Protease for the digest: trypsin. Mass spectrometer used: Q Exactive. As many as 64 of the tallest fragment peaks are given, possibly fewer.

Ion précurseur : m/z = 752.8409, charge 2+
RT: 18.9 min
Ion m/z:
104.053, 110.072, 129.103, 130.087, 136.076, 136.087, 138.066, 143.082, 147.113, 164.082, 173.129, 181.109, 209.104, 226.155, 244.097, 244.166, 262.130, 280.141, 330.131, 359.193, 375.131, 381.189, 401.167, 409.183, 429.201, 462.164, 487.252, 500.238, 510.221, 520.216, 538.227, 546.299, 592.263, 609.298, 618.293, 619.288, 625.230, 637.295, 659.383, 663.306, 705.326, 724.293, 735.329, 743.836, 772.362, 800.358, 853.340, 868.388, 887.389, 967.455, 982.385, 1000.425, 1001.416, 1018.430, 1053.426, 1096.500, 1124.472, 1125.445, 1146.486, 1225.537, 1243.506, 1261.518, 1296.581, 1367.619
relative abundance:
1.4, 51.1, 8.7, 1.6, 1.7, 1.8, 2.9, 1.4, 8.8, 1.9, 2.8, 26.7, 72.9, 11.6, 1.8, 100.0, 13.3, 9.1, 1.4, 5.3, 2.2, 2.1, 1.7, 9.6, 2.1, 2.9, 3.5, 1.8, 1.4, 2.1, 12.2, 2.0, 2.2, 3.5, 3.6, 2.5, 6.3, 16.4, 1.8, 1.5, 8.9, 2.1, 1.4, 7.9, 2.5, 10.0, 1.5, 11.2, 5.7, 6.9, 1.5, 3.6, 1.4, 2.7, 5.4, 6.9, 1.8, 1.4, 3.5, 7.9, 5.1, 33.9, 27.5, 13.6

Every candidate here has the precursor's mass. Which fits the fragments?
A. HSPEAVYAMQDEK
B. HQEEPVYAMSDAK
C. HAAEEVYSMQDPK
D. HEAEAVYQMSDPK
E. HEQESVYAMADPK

C: HAAEEVYSMQDPK. Matched b and y ion counts: 3 for A, 2 for B, 22 for C, 12 for D and 7 for E.

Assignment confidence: almost certain, 99%
Assignments:
147.113: y(1)
244.166: y(2)
359.193: y(3)
487.252: y(4)
618.293: y(5)
705.326: y(6)
868.388: y(7)
967.455: y(8)
1096.500: y(9)
1225.537: y(10)
1296.581: y(11)
1367.619: y(12)
209.104: b(2)
280.141: b(3)
409.183: b(4)
538.227: b(5)
637.295: b(6)
800.358: b(7)
887.389: b(8)
1018.430: b(9)
1146.486: b(10)
1261.518: b(11)
129.103: y(1)-H2O
130.087: y(1)-NH3
226.155: y(2)-H2O
262.130: b(3)-H2O
520.216: b(5)-H2O
619.288: b(6)-H2O
1000.425: b(9)-H2O
1243.506: b(11)-H2O
181.109: a(2)
381.189: a(4)
609.298: a(6)
772.362: a(7)
743.836: prec-H2O^2
143.082: internal AA
244.097: internal QD
330.131: internal AEE
375.131: internal MQD
401.167: internal AAEE
429.201: internal AEEV
462.164: internal SMQD
104.053: immonium M
110.072: immonium H
136.076: immonium Y
1001.416: b(9)-H2O M+1